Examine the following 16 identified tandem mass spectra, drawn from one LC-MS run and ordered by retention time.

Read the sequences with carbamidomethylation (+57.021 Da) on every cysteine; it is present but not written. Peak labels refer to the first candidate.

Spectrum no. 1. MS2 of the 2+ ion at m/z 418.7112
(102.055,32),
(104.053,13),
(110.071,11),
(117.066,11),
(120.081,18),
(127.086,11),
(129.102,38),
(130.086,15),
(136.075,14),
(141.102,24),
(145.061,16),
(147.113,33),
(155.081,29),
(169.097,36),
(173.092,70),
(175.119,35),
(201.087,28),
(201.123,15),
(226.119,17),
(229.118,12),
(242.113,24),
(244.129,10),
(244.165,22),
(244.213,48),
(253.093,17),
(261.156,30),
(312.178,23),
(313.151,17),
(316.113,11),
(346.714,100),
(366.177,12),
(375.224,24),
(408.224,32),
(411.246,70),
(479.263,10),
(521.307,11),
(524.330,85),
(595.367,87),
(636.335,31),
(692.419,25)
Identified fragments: 147.113 [y1 +K], 261.156 [y2 +N], 408.224 [y3 +F], 521.307 [y4 +I], 636.335 [y5 +D], 201.087 [b2 +AE], 316.113 [b3 +D], 129.102 [y1-H2O], 130.086 [y1-NH3], 244.129 [y2-NH3], 173.092 [a2], 102.055 [imm E], 120.081 [imm F]
Putative peptide: AEDIFNK [almost certain]
Modified residues: none; Elemental formula: C37H57N9O13; Error: +0.3 ppm; Share of listed intensity explained: 31%; Cleavages seen: 5 of 6; Organism: Entamoeba histolytica; Residues the ladder does not order: A1-E2

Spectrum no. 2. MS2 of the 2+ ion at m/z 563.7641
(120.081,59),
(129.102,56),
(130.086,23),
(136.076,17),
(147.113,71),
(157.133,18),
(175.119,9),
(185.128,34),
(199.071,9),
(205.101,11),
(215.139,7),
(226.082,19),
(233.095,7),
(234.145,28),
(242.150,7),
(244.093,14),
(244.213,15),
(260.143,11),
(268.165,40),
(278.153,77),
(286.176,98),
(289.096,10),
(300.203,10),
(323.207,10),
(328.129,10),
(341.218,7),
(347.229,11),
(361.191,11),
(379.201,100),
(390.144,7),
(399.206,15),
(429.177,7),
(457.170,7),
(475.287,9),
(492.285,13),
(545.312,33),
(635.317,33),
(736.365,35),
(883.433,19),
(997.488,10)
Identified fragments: 147.113 [y1 +K], 234.145 [y2 +S], 347.229 [y3 +L], 475.287 [y4 +Q], 635.317 [y5 +C], 736.365 [y6 +T], 883.433 [y7 +F], 244.093 [b2 +EN], 129.102 [y1-H2O], 130.086 [y1-NH3], 226.082 [b2-H2O], 390.144 [TCQ internal], 120.081 [imm F]
Putative peptide: ENFTCQLSK [almost certain]
Modified residues: only the fixed ones; Elemental formula: C47H75N13O17S; Error: +1.1 ppm; Share of listed intensity explained: 39%; Cleavages seen: 7 of 8; Organism: Entamoeba histolytica; Residues the ladder does not order: E1-N2

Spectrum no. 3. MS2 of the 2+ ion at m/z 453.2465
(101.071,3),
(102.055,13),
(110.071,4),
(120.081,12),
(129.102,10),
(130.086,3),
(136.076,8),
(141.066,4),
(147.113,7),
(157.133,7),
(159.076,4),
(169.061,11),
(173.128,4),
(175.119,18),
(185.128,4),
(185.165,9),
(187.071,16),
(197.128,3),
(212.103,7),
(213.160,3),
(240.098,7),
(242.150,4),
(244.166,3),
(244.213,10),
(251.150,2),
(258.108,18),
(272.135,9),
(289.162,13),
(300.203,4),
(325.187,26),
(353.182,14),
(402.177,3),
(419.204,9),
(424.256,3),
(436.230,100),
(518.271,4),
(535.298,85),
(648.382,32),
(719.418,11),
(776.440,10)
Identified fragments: 175.119 [y1 +R], 289.162 [y2 +N], 436.230 [y3 +F], 535.298 [y4 +V], 648.382 [y5 +L], 719.418 [y6 +A], 776.440 [y7 +G], 187.071 [b2 +EG], 258.108 [b3 +A], 272.135 [y2-NH3], 419.204 [y3-NH3], 518.271 [y4-NH3], 169.061 [b2-H2O], 240.098 [b3-H2O], 353.182 [b4-H2O], 102.055 [a1], 159.076 [a2], 157.133 [AL-CO internal], 185.128 [AL internal], 185.165 [LV-CO internal], 213.160 [LV internal], 242.150 [GAL internal], 120.081 [imm F]
Putative peptide: EGALVFNR [almost certain]
Modified residues: none; Elemental formula: C40H64N12O12; Error: +2.0 ppm; Share of listed intensity explained: 80%; Cleavages seen: 7 of 7; Organism: Entamoeba histolytica; Residues the ladder does not order: none

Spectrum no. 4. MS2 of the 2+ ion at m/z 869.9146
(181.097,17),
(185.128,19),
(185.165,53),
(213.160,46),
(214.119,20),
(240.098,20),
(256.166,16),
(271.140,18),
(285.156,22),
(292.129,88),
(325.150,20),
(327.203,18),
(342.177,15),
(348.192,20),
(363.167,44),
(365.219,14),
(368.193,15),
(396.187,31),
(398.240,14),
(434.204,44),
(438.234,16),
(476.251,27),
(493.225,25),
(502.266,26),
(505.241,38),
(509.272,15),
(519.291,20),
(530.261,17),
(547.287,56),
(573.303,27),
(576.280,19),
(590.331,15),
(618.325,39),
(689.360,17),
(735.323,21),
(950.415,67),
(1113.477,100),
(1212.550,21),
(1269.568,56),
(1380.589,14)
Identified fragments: 493.225 [y3 +CWK], 735.323 [y5 +NQ], 950.415 [y7 +SQ], 1113.477 [y8 +Y], 1212.550 [y9 +V], 1269.568 [y10 +G], 213.160 [b2 +VL], 1380.589 [y11-NH3], 509.272 [b5-H2O], 185.165 [a2], 285.156 [QGV internal]
Putative peptide: VLEQGVYSQNQCWK [almost certain]
Modified residues: only the fixed ones; Elemental formula: C76H115N21O24S; Error: +0.1 ppm; Share of listed intensity explained: 37%; Cleavages seen: 7 of 13; Organism: Entamoeba histolytica; Residues the ladder does not order: V1-L2, E3-Q4, S8-Q9, N10-Q11, C12-K14

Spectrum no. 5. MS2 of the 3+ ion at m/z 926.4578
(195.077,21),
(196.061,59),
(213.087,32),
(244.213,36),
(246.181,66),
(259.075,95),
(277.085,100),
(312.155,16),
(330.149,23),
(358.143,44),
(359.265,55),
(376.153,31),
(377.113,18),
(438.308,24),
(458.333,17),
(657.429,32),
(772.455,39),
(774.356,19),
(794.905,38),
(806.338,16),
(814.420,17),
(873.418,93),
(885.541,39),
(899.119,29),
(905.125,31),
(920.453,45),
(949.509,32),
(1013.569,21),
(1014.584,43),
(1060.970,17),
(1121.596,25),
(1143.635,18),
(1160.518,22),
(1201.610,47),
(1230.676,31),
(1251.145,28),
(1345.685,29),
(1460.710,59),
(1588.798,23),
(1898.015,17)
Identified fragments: 246.181 [y2 +VK], 359.265 [y3 +L], 458.333 [y4 +V], 657.429 [y6 +QA], 772.455 [y7 +D], 885.541 [y8 +L], 1014.584 [y9 +E], 1143.635 [y10 +E], 1345.685 [y12 +DS], 1460.710 [y13 +D], 1588.798 [y14 +K], 794.905 [y14 2+], 1898.015 [y17 +PVI], 949.509 [y17 2+], 1121.596 [y20 2+ +SEK], 1201.610 [y21 2+ +C], 1251.145 [y22 2+ +V], 277.085 [b2 +EM(+15.99)], 376.153 [b3 +V], 774.356 [b13 2+], 1060.970 [b18 2+], 1160.518 [b20 2+ +QA], 213.087 [b2-CH4SO], 259.075 [b2-H2O], 312.155 [b3-CH4SO], 358.143 [b3-H2O], 905.125 [p-CH4SO 3+], 920.453 [p-H2O 3+], 377.113 [CSE internal], 438.308 [KPVI internal]
Putative peptide: EM(+15.99)VCSEKPVIKDDSEELDQAVLVK [almost certain]
Modified residues: oxidation on M2; Elemental formula: C117H197N29O44S2; Error: +0.2 ppm; Share of listed intensity explained: 76%; Cleavages seen: 16 of 23; Organism: Entamoeba histolytica; Residues the ladder does not order: E1-M2, S5-K7, P8-I10, Q19-A20, V23-K24

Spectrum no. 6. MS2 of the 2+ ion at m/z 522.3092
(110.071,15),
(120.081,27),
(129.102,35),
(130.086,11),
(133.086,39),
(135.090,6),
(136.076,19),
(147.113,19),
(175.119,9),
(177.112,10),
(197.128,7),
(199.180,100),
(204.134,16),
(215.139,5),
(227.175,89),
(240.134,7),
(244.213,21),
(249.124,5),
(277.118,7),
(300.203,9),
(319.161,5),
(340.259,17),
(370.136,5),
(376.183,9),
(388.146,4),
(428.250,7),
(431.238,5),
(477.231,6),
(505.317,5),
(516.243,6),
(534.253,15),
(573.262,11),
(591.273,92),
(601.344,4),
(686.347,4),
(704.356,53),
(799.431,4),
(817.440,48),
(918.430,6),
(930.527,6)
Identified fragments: 147.113 [y1 +K], 204.134 [y2 +G], 319.161 [y3 +D], 376.183 [y4 +G], 477.231 [y5 +T], 534.253 [y6 +G], 591.273 [y7 +G], 704.356 [y8 +I], 817.440 [y9 +L], 930.527 [y10 +L], 227.175 [b2 +LL], 340.259 [b3 +L], 129.102 [y1-H2O], 130.086 [y1-NH3], 516.243 [y6-H2O], 573.262 [y7-H2O], 686.347 [y8-H2O], 799.431 [y9-H2O], 199.180 [a2]
Putative peptide: LLLIGGTGDGK [almost certain]
Modified residues: none; Elemental formula: C46H82N12O15; Error: +1.5 ppm; Share of listed intensity explained: 71%; Cleavages seen: 10 of 10; Organism: Entamoeba histolytica; Residues the ladder does not order: none

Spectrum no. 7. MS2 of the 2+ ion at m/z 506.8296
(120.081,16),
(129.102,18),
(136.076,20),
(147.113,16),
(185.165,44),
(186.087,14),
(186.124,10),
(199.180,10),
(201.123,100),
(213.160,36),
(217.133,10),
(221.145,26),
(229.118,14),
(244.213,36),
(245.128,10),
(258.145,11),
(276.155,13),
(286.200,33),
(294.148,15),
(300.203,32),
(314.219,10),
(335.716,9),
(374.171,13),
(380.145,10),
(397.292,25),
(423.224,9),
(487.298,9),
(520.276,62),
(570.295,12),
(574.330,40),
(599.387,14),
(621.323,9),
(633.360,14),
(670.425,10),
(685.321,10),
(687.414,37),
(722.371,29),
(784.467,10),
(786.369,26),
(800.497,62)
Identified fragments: 487.298 [y5], 574.330 [y6 +S], 687.414 [y7 +I], 800.497 [y8 +I], 213.160 [b2 +IV], 185.165 [a2], 258.145 [ISG internal]
Putative peptide: IVIISGVGVR [highly likely]
Modified residues: none; Elemental formula: C46H85N13O12; Error: +0.6 ppm; Share of listed intensity explained: 27%; Cleavages seen: 4 of 9; Organism: Entamoeba histolytica; Residues the ladder does not order: I1-V2, G6-R10

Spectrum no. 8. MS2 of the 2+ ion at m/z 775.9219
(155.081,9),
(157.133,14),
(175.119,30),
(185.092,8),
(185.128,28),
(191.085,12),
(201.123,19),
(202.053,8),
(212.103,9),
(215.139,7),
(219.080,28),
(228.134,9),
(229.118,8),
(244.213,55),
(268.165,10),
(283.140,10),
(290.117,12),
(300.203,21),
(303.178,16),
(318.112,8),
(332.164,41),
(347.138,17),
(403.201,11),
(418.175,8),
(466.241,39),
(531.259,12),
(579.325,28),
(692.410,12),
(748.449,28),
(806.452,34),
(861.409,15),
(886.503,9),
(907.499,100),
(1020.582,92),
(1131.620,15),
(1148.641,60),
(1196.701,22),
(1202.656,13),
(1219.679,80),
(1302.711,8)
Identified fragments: 175.119 [y1 +R], 303.178 [y2 +Q], 466.241 [y3 +Y], 579.325 [y4 +L], 692.410 [y5 +L], 806.452 [y6 +N], 907.499 [y7 +T], 1020.582 [y8 +L], 1148.641 [y9 +Q], 1219.679 [y10 +A], 185.128 [b2 +IA], 332.164 [b3 +M(+15.99)], 403.201 [b4 +A], 531.259 [b5 +Q], 1131.620 [y9-NH3], 1202.656 [y10-NH3], 1302.711 [y11-CH4SO], 268.165 [b3-CH4SO], 157.133 [a2], 191.085 [AM(+15.99)-CO internal], 215.139 [LT internal], 219.080 [AM(+15.99) internal], 228.134 [NL internal], 290.117 [AM(+15.99)A internal], 347.138 [M(+15.99)AQ internal], 418.175 [AM(+15.99)AQ internal]
Putative peptide: IAM(+15.99)AQLTNLLYQR [almost certain]
Modified residues: oxidation on M3; Elemental formula: C68H115N19O20S; Error: +0.4 ppm; Share of listed intensity explained: 76%; Cleavages seen: 11 of 12; Organism: Entamoeba histolytica; Residues the ladder does not order: I1-A2

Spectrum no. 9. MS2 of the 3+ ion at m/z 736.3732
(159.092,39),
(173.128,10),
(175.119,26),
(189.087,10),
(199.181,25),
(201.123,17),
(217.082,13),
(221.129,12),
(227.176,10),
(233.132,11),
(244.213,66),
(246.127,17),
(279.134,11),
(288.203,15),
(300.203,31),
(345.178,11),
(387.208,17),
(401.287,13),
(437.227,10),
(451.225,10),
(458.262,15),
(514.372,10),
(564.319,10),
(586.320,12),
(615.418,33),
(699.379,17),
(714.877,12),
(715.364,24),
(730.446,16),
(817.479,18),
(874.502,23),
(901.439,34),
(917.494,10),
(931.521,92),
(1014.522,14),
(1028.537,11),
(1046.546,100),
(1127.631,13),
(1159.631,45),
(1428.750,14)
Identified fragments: 175.119 [y1 +R], 288.203 [y2 +L], 401.287 [y3 +I], 514.372 [y4 +L], 615.418 [y5 +T], 730.446 [y6 +D], 817.479 [y7 +S], 874.502 [y8 +G], 931.521 [y9 +G], 1046.546 [y10 +D], 1159.631 [y11 +I], 217.082 [b2 +TD], 345.178 [b3 +K], 458.262 [b4 +I], 586.320 [b5 +Q], 715.364 [b6 +E], 901.439 [b7 +W], 451.225 [b7 2+], 1028.537 [y10-H2O], 1428.750 [y13-CH4SO], 189.087 [a2], 199.181 [LI-CO internal], 227.176 [LI internal], 159.092 [imm W]
Putative peptide: TDKIQEWM(+15.99)IDGGSDTLILR [almost certain]
Modified residues: oxidation on M8; Elemental formula: C95H155N25O33S; Error: +1.7 ppm; Share of listed intensity explained: 69%; Cleavages seen: 17 of 18; Organism: Entamoeba histolytica; Residues the ladder does not order: T1-D2

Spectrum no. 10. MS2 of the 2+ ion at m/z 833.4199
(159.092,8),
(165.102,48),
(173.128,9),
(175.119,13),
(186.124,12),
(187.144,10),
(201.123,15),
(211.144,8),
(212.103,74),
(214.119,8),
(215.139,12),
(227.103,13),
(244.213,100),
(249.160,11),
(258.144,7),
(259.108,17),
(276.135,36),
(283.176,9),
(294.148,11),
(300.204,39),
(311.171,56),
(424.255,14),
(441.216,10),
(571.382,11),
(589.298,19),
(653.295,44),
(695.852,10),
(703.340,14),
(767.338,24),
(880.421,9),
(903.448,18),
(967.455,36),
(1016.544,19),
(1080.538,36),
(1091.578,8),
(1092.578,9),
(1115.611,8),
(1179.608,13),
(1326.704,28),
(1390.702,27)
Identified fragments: 294.148 [y2 +M(+15.99)K], 441.216 [y3 +F], 653.295 [y5 +PD], 767.338 [y6 +N], 880.421 [y7 +I], 967.455 [y8 +S], 1080.538 [y9 +L], 1179.608 [y10 +V], 1390.702 [y12 +PN], 695.852 [y12 2+], 276.135 [b2 +FQ], 589.298 [y5-CH4SO], 703.340 [y6-CH4SO], 1016.544 [y9-CH4SO], 1115.611 [y10-CH4SO], 1326.704 [y12-CH4SO], 259.108 [b2-NH3], 1092.578 [b10-H2O], 311.171 [PNV internal], 424.255 [PNVL internal]
Putative peptide: FQPNVLSINPDFM(+15.99)K [almost certain]
Modified residues: oxidation on M13; Elemental formula: C76H116N18O22S; Error: +1.2 ppm; Share of listed intensity explained: 50%; Cleavages seen: 9 of 13; Organism: Entamoeba histolytica; Residues the ladder does not order: F1-Q2, P3-N4, P10-D11, M13-K14

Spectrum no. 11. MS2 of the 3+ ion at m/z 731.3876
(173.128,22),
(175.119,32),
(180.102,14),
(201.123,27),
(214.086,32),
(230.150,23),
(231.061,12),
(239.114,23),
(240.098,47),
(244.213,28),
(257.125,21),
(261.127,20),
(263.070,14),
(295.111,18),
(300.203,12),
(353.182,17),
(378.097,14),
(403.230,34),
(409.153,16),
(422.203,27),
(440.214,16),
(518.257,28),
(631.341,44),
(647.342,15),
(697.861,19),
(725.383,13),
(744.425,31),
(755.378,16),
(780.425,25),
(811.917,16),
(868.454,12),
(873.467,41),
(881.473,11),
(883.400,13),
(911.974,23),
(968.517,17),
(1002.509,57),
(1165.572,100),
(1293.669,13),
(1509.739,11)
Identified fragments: 175.119 [y1 +R], 403.230 [y3 +VE], 518.257 [y4 +D], 631.341 [y5 +L], 744.425 [y6 +I], 873.467 [y7 +E], 1002.509 [y8 +E], 1165.572 [y9 +Y], 1293.669 [y10 +K], 647.342 [y10 2+], 697.861 [y11 2+ +T], 1509.739 [y12 +D], 755.378 [y12 2+], 811.917 [y13 2+ +L], 868.454 [y14 2+ +L], 911.974 [y15 2+ +S], 968.517 [y16 2+ +L], 257.125 [b2 +QQ], 239.114 [b2-H2O], 240.098 [b2-NH3], 353.182 [b3-NH3], 440.214 [b4-NH3], 780.425 [b7-H2O], 881.473 [b8-H2O], 725.383 [p-H2O 3+], 173.128 [LS-CO internal], 201.123 [LS internal], 230.150 [TK internal]
Putative peptide: QQLSLLDTKYEEILDVER [almost certain]
Modified residues: none; Elemental formula: C96H158N24O34; Error: +1.7 ppm; Share of listed intensity explained: 77%; Cleavages seen: 15 of 17; Organism: Entamoeba histolytica; Residues the ladder does not order: V16-E17

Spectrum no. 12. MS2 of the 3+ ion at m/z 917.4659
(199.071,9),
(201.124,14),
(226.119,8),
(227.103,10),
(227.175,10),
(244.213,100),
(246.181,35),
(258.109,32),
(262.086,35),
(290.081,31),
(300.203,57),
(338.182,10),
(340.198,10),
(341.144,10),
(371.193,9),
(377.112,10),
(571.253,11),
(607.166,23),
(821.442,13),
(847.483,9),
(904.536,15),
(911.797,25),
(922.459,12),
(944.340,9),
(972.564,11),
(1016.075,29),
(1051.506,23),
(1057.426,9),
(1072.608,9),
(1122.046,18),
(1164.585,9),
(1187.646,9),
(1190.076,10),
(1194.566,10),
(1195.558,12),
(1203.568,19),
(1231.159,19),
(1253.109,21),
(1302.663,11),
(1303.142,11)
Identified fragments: 246.181 [y2 +VK], 847.483 [y14 2+], 972.564 [y16 2+ +HL], 1016.075 [y17 2+ +S], 1072.608 [y18 2+ +I], 1187.646 [y20 2+ +DD], 1231.159 [y21 2+ +S], 290.081 [b2 +CE], 377.112 [b3 +S], 607.166 [b5 +DD], 944.340 [b8 +ISH], 1057.426 [b9 +L], 1122.046 [b19 2+], 1203.568 [b20 2+ +Y], 1253.109 [b21 2+ +V], 1194.566 [b20-H2O 2+], 262.086 [a2], 911.797 [p-NH3 3+], 201.124 [IS internal], 227.175 [LI internal], 338.182 [ISH internal]
Putative peptide: CESDDISHLYTLIIRPNNTYVVK [almost certain]
Modified residues: only the fixed ones; Elemental formula: C121H192N32O39S; Error: +0.5 ppm; Share of listed intensity explained: 50%; Cleavages seen: 10 of 22; Organism: Entamoeba histolytica; Residues the ladder does not order: C1-E2, Y10-T19, V22-K23
Probably co-isolated: DAAISAGAPENCIQWIEFGGIEASNK/3 at m/z 916.77, with 258.109 [b3], 371.193 [b4], 922.459 [y9], 1051.506 [y10], 1164.585 [y11]

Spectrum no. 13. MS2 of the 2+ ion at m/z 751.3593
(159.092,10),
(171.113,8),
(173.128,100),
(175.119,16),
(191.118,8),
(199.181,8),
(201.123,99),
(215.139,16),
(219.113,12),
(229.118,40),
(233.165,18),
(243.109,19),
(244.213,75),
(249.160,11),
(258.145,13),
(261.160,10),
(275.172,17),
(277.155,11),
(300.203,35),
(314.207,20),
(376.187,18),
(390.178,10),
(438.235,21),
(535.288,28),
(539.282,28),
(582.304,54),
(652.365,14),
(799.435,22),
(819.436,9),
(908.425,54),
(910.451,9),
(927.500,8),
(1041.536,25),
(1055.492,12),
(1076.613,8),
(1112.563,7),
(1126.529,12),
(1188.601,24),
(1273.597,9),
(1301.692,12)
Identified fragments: 175.119 [y1 +R], 582.304 [y4 +PFY], 908.425 [y7 +PND], 1055.492 [y8 +F], 1126.529 [y9 +A], 1273.597 [y10 +F], 229.118 [b2 +VE], 376.187 [b3 +F], 201.123 [a2]
Putative peptide: VEFAFPNDPFYR [almost certain]
Modified residues: none; Elemental formula: C73H96N16O19; Error: +0.2 ppm; Share of listed intensity explained: 34%; Cleavages seen: 6 of 11; Organism: Entamoeba histolytica; Residues the ladder does not order: V1-E2, P6-D8, P9-Y11
Probably co-isolated: SILFNQFLTYQK/2 at m/z 751.41, with 275.172 [y2], 314.207 [b3], 438.235 [y3], 539.282 [y4], 652.365 [y5], 799.435 [y6], 1041.536 [y8], 1188.601 [y9], 1301.692 [y10]

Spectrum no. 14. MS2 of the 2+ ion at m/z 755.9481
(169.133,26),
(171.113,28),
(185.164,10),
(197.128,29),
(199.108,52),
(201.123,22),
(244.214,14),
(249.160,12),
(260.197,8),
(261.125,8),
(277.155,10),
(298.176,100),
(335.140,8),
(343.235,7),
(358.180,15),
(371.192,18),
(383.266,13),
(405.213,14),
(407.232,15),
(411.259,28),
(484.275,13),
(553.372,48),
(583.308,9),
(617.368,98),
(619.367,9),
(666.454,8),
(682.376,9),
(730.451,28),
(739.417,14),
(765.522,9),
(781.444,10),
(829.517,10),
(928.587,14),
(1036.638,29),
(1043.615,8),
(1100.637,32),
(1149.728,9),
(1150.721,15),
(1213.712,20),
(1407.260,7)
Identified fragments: 260.197 [y2 +LK], 407.232 [y3 +M(+15.99)], 617.368 [y5 +PI], 730.451 [y6 +I], 829.517 [y7 +V], 928.587 [y8 +V], 1043.615 [y9 +D], 1100.637 [y10 +G], 1213.712 [y11 +I], 199.108 [b2 +TP], 298.176 [b3 +V], 411.259 [b4 +I], 583.308 [b6 +GD], 682.376 [b7 +V], 781.444 [b8 +V], 343.235 [y3-CH4SO], 553.372 [y5-CH4SO], 666.454 [y6-CH4SO], 765.522 [y7-CH4SO], 1036.638 [y10-CH4SO], 1149.728 [y11-CH4SO], 171.113 [a2], 383.266 [a4], 169.133 [PV-CO internal], 197.128 [PV internal], 261.125 [IM(+15.99) internal], 358.180 [PIM(+15.99) internal], 371.192 [GDVV internal]
Putative peptide: TPVIGDVVIPIM(+15.99)LK [almost certain]
Modified residues: oxidation on M12; Elemental formula: C70H123N15O19S; Error: -1.6 ppm; Share of listed intensity explained: 82%; Cleavages seen: 10 of 13; Organism: Entamoeba histolytica; Residues the ladder does not order: T1-P2, P10-I11, L13-K14

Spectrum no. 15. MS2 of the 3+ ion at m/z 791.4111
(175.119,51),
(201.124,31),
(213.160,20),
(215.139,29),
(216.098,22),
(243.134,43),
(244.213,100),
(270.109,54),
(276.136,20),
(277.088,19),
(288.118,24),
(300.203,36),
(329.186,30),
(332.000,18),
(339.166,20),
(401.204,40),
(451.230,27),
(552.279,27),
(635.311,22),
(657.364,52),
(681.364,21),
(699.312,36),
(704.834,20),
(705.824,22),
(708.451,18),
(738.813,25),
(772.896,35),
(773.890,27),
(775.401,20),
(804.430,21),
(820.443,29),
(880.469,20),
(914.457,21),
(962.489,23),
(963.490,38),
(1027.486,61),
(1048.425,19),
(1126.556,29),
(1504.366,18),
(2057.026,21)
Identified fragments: 175.119 [y1 +R], 451.230 [y3 +FE], 552.279 [y4 +T], 699.312 [y5 +M(+15.99)], 1027.486 [y8 +NTL], 1126.556 [y9 +V], 288.118 [b3 +ASE], 401.204 [b4 +L], 635.311 [y5-CH4SO], 963.490 [y8-CH4SO], 270.109 [b3-H2O]
Putative peptide: ASELLVGSIGTFAVNTLM(+15.99)TFER [highly likely]
Modified residues: oxidation on M18; Elemental formula: C105H170N26O34S; Error: +0.9 ppm; Share of listed intensity explained: 34%; Cleavages seen: 8 of 21; Organism: Entamoeba histolytica; Residues the ladder does not order: A1-E3, L5-A13, N15-L17, F20-E21

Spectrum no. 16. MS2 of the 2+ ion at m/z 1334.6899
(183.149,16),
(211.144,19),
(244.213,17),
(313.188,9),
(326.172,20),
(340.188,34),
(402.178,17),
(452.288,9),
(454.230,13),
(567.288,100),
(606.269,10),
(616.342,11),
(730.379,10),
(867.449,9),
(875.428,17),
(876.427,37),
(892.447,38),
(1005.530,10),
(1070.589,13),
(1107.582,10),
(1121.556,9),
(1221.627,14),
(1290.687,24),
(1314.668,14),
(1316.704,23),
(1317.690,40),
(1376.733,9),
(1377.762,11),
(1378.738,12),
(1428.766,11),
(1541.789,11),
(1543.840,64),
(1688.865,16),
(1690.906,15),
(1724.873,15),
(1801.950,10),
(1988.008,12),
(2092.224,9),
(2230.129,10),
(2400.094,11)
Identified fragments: 616.342 [y5], 730.379 [y6 +N], 1070.589 [y9 +LNL], 1314.668 [y11 +ED], 1541.789 [y13 +NL], 1688.865 [y14 +F], 1801.950 [y15 +L], 1988.008 [y17 +GE], 2230.129 [y19 +EI], 326.172 [b3 +DLP], 867.449 [b8]
Putative peptide: DLPIEIGELFNLEDLNLNNNQIK [highly likely]
Modified residues: none; Elemental formula: C118H190N30O40; Error: -3.9 ppm; Share of listed intensity explained: 18%; Cleavages seen: 10 of 22; Organism: Entamoeba histolytica; Residues the ladder does not order: D1-P3, E5-I6, G7-E8, N11-L12, E13-D14, L15-L17, N19-K23

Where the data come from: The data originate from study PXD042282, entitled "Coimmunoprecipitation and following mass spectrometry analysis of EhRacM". Species: Entamoeba histolytica HM-1:IMSS. The sample: strain: HM-1:IMSS; material: trophozoites; genotype: empty vector (pEhEx-HA mock); treatment: DSP crosslinking; medium: BIS medium; extract: anti-HA co-immunoprecipitation eluate. The digestion used trypsin. These spectra were measured on Orbitrap Fusion Lumos.